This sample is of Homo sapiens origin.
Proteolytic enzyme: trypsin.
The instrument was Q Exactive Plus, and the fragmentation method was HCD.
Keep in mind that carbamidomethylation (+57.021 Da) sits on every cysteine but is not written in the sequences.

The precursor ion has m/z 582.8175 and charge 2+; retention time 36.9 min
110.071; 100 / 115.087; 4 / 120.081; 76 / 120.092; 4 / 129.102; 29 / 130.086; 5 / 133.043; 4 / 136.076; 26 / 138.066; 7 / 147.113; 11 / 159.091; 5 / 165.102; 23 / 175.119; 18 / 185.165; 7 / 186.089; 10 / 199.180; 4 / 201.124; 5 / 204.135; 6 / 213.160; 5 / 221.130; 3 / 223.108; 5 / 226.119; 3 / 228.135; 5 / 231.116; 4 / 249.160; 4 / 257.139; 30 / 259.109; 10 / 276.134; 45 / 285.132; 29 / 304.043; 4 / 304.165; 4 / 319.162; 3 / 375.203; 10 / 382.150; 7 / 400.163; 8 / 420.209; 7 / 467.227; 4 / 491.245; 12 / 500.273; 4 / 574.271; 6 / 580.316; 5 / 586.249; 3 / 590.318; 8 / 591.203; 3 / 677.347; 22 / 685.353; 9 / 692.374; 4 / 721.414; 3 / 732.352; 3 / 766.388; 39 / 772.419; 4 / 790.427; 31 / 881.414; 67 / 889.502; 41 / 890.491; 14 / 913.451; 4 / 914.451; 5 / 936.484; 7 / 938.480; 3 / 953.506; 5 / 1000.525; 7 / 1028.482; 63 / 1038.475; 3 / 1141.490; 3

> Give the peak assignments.
| m/z | ion |
|---|---|
| 147.113 | y1 |
| 204.135 | y2 |
| 319.162 | y3 |
| 420.209 | y4 |
| 491.245 | y5 |
| 590.318 | y6 |
| 677.347 | y7 |
| 790.427 | y8 |
| 889.502 | y9 |
| 276.134 | b2 |
| 375.203 | b3 |
| 129.102 | y1-H2O |
| 130.086 | y1-NH3 |
| 772.419 | y8-H2O |
| 500.273 | y10-H2O(2+) |
| 259.109 | b2-NH3 |
| 120.081 | imm. F |

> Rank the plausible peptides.
FQVLSVATDGK (confidence 99%)

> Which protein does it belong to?
Cytoplasmic dynein 2 intermediate chain 2 (DYNC2I2, Q96EX3), residues 284 to 294.

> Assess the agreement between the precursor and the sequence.
The theoretical value, m/z 582.8166, yields a relative error of +1.6 ppm.

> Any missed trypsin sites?
No missed sites.